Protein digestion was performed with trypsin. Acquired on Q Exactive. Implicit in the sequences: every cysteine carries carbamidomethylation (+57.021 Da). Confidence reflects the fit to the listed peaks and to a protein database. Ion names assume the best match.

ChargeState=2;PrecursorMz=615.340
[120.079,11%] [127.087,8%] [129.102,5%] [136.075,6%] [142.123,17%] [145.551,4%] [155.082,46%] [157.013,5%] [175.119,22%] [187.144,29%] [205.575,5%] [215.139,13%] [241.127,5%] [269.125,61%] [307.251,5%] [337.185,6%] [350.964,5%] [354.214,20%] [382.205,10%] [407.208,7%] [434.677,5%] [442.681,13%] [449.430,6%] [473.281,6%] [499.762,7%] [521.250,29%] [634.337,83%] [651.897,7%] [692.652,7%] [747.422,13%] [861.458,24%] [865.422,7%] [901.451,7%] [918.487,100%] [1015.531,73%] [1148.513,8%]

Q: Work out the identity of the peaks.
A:
* 175.12 = y1 +R
* 407.21 = y3 +MT
* 521.25 = y4 +N
* 634.34 = y5 +L
* 747.42 = y6 +I
* 861.46 = y7 +N
* 918.49 = y8 +G
* 1015.53 = y9 +P
* 215.14 = b2 +LT
* 901.45 = y8-17
* 499.76 = y9-17^2+
* 187.14 = a2
* 127.09 = int PG-28
* 155.08 = int PG
* 269.13 = int PGN

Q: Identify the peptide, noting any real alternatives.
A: LTPGNILNMTR (near certain)

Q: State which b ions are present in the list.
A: b2.